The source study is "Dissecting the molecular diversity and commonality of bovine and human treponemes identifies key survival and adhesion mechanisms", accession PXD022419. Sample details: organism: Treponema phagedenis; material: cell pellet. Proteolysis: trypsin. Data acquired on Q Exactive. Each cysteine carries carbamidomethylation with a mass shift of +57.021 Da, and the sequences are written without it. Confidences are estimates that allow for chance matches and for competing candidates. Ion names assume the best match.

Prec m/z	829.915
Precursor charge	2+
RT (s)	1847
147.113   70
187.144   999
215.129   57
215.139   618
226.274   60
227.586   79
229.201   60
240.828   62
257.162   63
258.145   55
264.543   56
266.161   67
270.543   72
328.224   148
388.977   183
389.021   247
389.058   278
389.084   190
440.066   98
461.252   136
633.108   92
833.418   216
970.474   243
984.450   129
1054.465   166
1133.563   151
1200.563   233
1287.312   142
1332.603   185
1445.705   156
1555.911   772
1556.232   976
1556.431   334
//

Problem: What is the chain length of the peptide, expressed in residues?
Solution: Length: 13 residues.

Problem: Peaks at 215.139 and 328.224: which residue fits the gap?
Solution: The gap equals 113.085 and corresponds to leucine or isoleucine (L/I), which has a residue mass of 113.084.

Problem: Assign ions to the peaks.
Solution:
187.144: a2
215.139: b2
970.474: y7
1200.563: y9
833.418: y6
328.224: b3
461.252: y3
147.113: y1
257.162: y2-H2O
258.145: y2-NH3

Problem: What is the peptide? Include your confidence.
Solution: TIIMTEHKEDWQK [99%]